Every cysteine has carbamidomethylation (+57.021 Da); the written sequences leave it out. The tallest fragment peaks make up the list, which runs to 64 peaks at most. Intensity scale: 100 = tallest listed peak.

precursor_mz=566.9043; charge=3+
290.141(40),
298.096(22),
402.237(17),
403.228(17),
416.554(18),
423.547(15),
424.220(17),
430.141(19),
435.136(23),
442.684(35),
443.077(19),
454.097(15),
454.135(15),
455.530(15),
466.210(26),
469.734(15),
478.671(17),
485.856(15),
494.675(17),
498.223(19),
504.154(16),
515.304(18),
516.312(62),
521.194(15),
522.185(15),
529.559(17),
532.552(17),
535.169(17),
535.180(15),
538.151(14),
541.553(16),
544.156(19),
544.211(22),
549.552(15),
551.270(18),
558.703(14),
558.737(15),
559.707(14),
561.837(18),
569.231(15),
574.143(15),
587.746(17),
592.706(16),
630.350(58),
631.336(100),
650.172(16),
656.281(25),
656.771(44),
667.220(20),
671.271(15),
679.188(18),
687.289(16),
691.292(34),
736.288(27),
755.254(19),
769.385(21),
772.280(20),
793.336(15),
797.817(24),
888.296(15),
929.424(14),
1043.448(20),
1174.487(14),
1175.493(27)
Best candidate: NLCHMDCHDLLN(+0.98)R
Match confidence: firm, 98%
Alternative assignments: none
Modifications: deamidation on N12; Chemical formula: C67H107N23O23S3; Theoretical neutral mass: 1697.7072 Da; Precursor mass error: -9.5 ppm; Explained intensity: 25%; Neutral mass: 1697.691 Da; Order not shown by the fragments: N1-L2, D6-H8, N12-R13
Peaks accounted for: 290.14 (y_2), 403.23 (y_3), 516.31 (y_4), 544.16 (int. CHMD), 587.75 (y_9(2+)), 631.34 (y_5), 656.28 (y_10(2+)), 736.29 (y_11(2+)), 1043.45 (y_8), 1174.49 (y_9)

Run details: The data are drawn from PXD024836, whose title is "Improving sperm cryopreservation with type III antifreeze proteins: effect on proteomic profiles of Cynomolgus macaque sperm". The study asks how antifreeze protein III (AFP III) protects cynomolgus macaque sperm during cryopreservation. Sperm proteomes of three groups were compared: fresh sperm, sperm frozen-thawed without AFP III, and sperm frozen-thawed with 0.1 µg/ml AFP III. The sample: organism: Macaca fascicularis; material: sperm. The sample was digested using trypsin. What were the spectra measured on? timsTOF Pro.